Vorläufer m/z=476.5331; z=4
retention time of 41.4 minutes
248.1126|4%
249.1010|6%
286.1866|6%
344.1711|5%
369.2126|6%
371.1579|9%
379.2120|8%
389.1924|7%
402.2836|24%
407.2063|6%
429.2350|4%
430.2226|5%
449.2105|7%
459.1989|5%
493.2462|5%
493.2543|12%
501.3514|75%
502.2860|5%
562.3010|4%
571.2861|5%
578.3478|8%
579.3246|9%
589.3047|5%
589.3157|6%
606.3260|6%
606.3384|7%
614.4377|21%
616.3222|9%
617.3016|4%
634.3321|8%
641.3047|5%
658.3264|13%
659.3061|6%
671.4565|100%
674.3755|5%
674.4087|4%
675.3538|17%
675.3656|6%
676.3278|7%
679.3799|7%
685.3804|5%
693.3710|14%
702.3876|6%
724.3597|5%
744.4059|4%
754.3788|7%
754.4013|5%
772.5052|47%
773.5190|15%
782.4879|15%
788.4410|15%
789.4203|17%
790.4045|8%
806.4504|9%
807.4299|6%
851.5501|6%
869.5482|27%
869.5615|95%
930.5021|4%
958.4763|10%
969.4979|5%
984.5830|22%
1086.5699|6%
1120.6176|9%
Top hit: NIQHISIIDPTGIVVKR, probable; NIQHLSIIDPTGIVVKR, unlikely
The sequence fits with Ile and with Leu.
Formula: C85H147N25O24
Precursor mass error: -0.9 ppm
Cleavages seen: 11 of 16
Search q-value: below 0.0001
Observed mass: 1902.103 Da
Residues the ladder does not order: N1-H4, V15-R17
Assigned peaks (first sequence):
y2-NH3 286.1866
int PTGI 369.2126
int DPTG 371.1579
int IQH 379.2120
y3 402.2836
int SIID 429.2350
b4 493.2543
y4 501.3514
b5-NH3 589.3047
b5 606.3384
y5 614.4377
y6 671.4565
b6-H2O 675.3538
b6 693.3710
y7 772.5052
b7-H2O 788.4410
b7-NH3 789.4203
b7 806.4504
y8-H2O 851.5501
y8 869.5615
y9 984.5830

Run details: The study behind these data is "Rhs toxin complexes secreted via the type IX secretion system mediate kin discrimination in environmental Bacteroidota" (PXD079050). Derived from Chryseobacterium nematophagum. Sample conditions: material: culture supernatant (secreted proteins); genotype: wild type; time: overnight culture; extract: TCA precipitation. The protease here was trypsin. Data were collected on timsTOF HT.